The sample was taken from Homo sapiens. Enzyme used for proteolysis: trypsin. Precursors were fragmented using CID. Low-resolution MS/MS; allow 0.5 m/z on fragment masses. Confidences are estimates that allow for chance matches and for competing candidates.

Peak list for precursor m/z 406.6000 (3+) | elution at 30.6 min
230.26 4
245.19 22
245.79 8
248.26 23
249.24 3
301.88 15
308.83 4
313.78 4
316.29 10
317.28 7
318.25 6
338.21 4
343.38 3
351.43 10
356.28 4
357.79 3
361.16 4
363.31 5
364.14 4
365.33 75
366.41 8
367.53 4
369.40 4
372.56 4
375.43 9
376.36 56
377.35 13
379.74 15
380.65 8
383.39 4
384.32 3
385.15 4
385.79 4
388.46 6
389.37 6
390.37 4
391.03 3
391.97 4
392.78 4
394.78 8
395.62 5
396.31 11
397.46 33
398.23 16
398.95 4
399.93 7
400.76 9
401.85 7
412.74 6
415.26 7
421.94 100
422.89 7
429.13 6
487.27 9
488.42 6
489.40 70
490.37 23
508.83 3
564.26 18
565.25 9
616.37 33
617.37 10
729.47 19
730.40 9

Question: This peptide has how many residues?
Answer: Residue count: 7.

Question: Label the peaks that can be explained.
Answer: y1 +K(tmt) = 376.36, y2 +L = 489.40, y2^2 = 245.19, y3^2 +L = 301.88, b3 +(tmt)-SGL = 487.27, b4 +E = 616.37, b5 +L = 729.47, b5^2 = 365.33, b6^2 +L = 421.94, prec-18^3 = 400.76, y1 isotope = 377.35, y2 isotope = 490.37, b4 isotope = 617.37, b5 isotope = 730.40

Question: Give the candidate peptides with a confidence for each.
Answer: (tmt)-SGLELLK(tmt)
Conf.: 95%